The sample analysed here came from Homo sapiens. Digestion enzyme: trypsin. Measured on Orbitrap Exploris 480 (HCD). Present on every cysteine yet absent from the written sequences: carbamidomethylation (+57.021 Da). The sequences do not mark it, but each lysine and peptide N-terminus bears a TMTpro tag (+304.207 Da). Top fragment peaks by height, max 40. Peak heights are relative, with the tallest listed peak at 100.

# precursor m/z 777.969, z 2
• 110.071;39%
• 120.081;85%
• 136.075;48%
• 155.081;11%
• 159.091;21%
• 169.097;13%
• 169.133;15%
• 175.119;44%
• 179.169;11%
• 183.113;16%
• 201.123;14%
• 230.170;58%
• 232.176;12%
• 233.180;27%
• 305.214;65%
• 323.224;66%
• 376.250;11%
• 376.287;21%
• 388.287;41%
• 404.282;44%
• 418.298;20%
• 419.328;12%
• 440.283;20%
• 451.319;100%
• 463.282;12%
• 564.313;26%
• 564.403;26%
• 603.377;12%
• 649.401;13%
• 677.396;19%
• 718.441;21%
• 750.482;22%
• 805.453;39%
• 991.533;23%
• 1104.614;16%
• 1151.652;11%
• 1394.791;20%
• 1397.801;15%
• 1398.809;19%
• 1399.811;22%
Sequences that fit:
* VCLQWLK 98%
Chemical formula: C60[13C]14H121N13[15N]4O16S | Calculated mass: 1553.9249 Da | Share of listed intensity explained: 40% | Protein match: Prolyl endopeptidase FAP (FAP, Q12884) | Position in protein: 304-310 | Measured neutral mass: 1553.923 Da | Residues whose order the peaks leave open: none
Peak assignments:
• 110.071;39% <n/a>
• 120.081;85% <n/a>
• 136.075;48% <n/a>
• 155.081;11% <n/a>
• 159.091;21% <imm. W>
• 169.097;13% <n/a>
• 169.133;15% <n/a>
• 175.119;44% <n/a>
• 179.169;11% <n/a>
• 183.113;16% <n/a>
• 201.123;14% <n/a>
• 230.170;58% <n/a>
• 232.176;12% <n/a>
• 233.180;27% <n/a>
• 305.214;65% <whole tag>
• 323.224;66% <n/a>
• 376.250;11% <n/a>
• 376.287;21% <a1>
• 388.287;41% <n/a>
• 404.282;44% <b1>
• 418.298;20% <n/a>
• 419.328;12% <n/a>
• 440.283;20% <n/a>
• 451.319;100% <y1>
• 463.282;12% <n/a>
• 564.313;26% <b2>
• 564.403;26% <y2>
• 603.377;12% <n/a>
• 649.401;13% <a3>
• 677.396;19% <b3>
• 718.441;21% <n/a>
• 750.482;22% <y3>
• 805.453;39% <b4>
• 991.533;23% <b5>
• 1104.614;16% <b6>
• 1151.652;11% <y6>
• 1394.791;20% <n/a>
• 1397.801;15% <n/a>
• 1398.809;19% <n/a>
• 1399.811;22% <n/a>